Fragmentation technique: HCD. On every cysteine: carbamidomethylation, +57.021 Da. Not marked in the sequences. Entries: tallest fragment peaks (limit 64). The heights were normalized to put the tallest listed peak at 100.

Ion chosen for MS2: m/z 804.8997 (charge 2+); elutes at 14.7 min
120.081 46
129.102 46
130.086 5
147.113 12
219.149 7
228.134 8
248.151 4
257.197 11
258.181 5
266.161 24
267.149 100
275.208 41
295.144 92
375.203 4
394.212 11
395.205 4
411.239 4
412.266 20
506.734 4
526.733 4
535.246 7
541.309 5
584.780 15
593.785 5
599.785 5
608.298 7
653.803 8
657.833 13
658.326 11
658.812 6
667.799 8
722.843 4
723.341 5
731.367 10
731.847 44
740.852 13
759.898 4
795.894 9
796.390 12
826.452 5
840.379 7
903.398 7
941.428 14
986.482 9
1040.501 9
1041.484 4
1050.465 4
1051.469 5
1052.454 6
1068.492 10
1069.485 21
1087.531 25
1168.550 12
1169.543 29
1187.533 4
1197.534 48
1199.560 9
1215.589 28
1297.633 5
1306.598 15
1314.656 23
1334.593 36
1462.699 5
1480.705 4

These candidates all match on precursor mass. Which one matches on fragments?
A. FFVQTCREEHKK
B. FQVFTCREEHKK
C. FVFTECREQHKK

Best fit: A

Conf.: 0.99
Peak identities: a2+ = 267.15, b2+ = 295.14, b9+ = 1197.53, imm. F = 120.08, y1-H2O+ = 129.10, b11++ = 731.85, y2+ = 275.21, b10+ = 1334.59, a9+ = 1169.54, y9+ = 1215.59, y8+ = 1087.53, int(HK) = 266.16, y10+ = 1314.66, y3+ = 412.27, a10+ = 1306.60, y10++ = 657.83, y1+ = 147.11, precursor-NH3++ = 796.39, b3+ = 394.21, y2-H2O+ = 257.20, y11++ = 731.37, b8+ = 1068.49, precursor-H2O++ = 795.89, a8+ = 1040.50, y7+ = 986.48, b10++ = 667.80, int(VQ) = 228.13, y9++ = 608.30, b11-NH3++ = 723.34, b11+ = 1462.70, y1-NH3+ = 130.09, y2-NH3+ = 258.18, y4+ = 541.31, y9-NH3++ = 599.79, y10-NH3+ = 1297.63, y6+ = 826.45, b8-NH3+ = 1051.47, b11-H2O++ = 722.84, int(FVQ) = 375.20, int(EHK) = 395.21